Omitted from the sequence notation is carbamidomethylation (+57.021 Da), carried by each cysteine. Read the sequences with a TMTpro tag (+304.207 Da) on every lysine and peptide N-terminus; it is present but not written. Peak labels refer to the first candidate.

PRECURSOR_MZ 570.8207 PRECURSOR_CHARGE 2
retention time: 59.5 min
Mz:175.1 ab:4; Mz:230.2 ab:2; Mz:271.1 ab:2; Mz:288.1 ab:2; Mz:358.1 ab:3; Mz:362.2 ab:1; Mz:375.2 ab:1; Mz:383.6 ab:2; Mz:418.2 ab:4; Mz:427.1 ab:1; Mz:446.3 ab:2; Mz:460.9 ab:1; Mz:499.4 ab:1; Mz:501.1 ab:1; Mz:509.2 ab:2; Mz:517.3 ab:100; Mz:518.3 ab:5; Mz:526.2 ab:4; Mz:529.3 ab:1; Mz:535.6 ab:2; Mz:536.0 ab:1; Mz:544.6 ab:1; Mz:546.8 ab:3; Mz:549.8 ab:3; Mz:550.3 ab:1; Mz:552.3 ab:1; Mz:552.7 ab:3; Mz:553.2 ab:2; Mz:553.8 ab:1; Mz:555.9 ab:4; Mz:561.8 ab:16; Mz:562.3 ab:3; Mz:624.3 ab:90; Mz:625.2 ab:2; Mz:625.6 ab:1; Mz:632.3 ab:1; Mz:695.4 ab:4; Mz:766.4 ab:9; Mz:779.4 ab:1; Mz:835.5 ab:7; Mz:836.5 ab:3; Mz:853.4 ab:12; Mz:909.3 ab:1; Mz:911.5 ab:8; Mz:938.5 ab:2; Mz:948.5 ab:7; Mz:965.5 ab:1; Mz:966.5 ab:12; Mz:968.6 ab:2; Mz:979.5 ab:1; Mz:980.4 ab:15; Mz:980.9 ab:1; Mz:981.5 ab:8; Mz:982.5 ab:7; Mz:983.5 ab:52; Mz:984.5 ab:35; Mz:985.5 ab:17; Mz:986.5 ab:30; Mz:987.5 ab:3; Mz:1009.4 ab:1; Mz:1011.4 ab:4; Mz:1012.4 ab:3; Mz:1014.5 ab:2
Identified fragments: y1 +R at 175.1 | y3 +SL at 375.2 | y5 +AA at 517.3 | b2 +GF at 509.2 | b3 +D at 624.3 | b4 +A at 695.4 | b5 +A at 766.4 | b6 +S at 853.4 | b7 +L at 966.5 | y2-NH3 at 271.1 | y3-NH3 at 358.1 | b6-H2O at 835.5 | b7-H2O at 948.5 | precursor-H2O^2 at 561.8 | y5+i at 518.3 | b3+i at 625.2 | b6-H2O+i at 836.5
What it could be: {"GFDAASLR": "almost certain"}
Calculated mass: 1139.6260 Da
Precursor error: +0.8 ppm
From protein: Viral protein TPX (KY5_3329c, A0A291QA24)
Location: 363-370
Neutral mass: 1139.627 Da
Order taken from the database: G1-F2

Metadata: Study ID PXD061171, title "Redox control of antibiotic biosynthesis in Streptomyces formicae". The sample derives from Streptomyces formicae. Protein digestion was performed with trypsin. Mass spectrometer Orbitrap Eclipse, fragmentation CID. Fragments were measured at unit resolution, so match them within 0.5 m/z.